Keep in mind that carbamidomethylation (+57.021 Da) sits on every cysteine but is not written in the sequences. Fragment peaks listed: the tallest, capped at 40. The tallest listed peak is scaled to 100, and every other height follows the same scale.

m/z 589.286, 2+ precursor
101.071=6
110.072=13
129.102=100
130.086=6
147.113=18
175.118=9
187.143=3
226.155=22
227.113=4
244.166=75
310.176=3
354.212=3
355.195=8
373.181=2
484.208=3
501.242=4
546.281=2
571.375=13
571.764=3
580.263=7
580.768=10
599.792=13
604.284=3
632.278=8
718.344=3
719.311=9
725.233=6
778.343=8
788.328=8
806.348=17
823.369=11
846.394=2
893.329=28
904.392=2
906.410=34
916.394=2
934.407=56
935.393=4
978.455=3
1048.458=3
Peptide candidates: {"SREQMSSQPK": 0.99}
Molecular formula: C46H80N16O18S; Monoisotopic mass: 1176.5557 Da; Intensity explained: 75%; Bonds covered: 7 of 9; Source protein: Anamorsin (CIAPIN1, Q6FI81); Species: Homo sapiens; Measured neutral mass: 1176.557 Da; Order not shown by the fragments: S1-E3
Matched peaks: {"101.07": "imm. Q", "129.10": "y1-H2O", "130.09": "y1-NH3", "147.11": "y1", "226.16": "y2-H2O", "227.11": "b2-NH3", "244.17": "y2", "354.21": "y3-H2O", "355.20": "y3-NH3", "373.18": "b3", "484.21": "b4-NH3", "501.24": "b4", "546.28": "y5", "580.77": "p-NH3++", "604.28": "a5", "632.28": "b5", "719.31": "b6", "788.33": "b7-H2O", "806.35": "b7", "906.41": "a8", "916.39": "b8-H2O", "934.41": "b8"}

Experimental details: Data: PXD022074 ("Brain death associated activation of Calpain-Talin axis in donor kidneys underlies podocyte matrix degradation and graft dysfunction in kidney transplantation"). Organism of origin: Homo sapiens. The sample: run type: fraction series; material: kidney cortex biopsy, pooled; fraction: gel slice 16. The peptides result from digestion with trypsin. Which instrument? Q Exactive HF.